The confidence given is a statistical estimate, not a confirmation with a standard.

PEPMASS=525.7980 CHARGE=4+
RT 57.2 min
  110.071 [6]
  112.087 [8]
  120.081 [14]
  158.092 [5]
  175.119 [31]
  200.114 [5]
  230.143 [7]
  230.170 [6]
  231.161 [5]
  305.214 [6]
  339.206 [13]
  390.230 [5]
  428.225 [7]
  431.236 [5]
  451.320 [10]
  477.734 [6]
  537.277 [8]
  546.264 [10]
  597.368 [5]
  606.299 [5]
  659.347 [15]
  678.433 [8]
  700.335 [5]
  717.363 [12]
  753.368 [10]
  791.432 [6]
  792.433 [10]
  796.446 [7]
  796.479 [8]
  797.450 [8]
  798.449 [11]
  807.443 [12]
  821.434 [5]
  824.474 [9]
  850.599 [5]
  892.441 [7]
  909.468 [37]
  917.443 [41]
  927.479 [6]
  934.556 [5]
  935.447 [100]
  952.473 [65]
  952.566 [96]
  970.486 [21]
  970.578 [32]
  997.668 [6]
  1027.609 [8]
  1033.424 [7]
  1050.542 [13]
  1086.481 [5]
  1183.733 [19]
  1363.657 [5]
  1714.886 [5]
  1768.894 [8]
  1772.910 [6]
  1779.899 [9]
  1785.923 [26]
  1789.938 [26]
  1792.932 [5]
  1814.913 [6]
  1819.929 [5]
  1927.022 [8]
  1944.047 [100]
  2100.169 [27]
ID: (+304.21)-K(+304.21)LFADAEEEQRR (99%)
Formula: C79[13C]14H152N22[15N]4O28
Calculated mass: 2099.1620 Da
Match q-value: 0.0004
Species: Rattus norvegicus
Measured neutral mass: 2099.163 Da
Residues whose order the peaks leave open: A4-D5, A6-E7, Q10-R11
Assigned peaks: 917.443 [y7], 175.119 [y1], 2100.169 [parent], 1183.733 [b5], 120.081 [imm F], 717.363 [y5], 112.087 [imm R-NH3], 230.143 [y3++], 997.668 [b3], 305.214 [whole tag], 1086.481 [y9-NH3], 158.092 [y1-NH3], 850.599 [b2], 700.335 [y5-NH3], 1363.657 [y11]

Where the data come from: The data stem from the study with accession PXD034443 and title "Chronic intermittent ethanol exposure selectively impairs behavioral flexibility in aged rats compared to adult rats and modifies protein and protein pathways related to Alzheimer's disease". Source organism: Rattus norvegicus. Recorded for this sample: material: hippocampus; time: young adult (8 weeks old at start); extract: phosphopeptide enrichment; tmt mix: ethanol gavage and water gavage rats; fraction: 10. Protein cleavage by trypsin. The measurements were made on Q Exactive HF.